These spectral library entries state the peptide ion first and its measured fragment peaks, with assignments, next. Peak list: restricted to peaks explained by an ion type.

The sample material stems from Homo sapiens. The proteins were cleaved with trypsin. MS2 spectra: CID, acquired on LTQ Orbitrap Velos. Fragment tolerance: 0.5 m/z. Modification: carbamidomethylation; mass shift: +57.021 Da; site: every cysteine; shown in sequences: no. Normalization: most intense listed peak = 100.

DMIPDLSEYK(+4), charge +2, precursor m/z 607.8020
219.13 14 a2
247.05 16 b2
360.22 12 b3
484.92 13 y8^2
572.15 5 b5
772.21 5 b7
855.39 100 y7
856.38 45 y7 M+1
968.42 8 y8
969.45 4 y8 M+1
How sure: very high, 98%

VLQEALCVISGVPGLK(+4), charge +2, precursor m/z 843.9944
418.28 76 y4
419.25 17 y4 M+1
517.31 4 y5
541.25 4 b5
574.27 11 y6
575.32 5 y6 M+1
654.34 7 b6
661.40 21 y7
662.41 4 y7 M+1
774.46 16 y8
775.57 6 y8 M+1
797.29 4 b7-NH3
873.51 9 y9
874.57 4 y9 M+1
913.38 10 b8
1026.49 16 b9
1027.54 4 b9 M+1
1033.49 18 y10
1034.45 8 y10 M+1
1095.60 4 b10-H2O
1113.52 8 b10
1114.59 4 b10 M+1
1146.61 11 y11
1147.68 3 y11 M+1
1152.46 9 b11-H2O
1170.63 6 b11
1251.59 5 b12-H2O
1269.56 100 b12
1270.57 38 b12 M+1
How sure: very high, 99%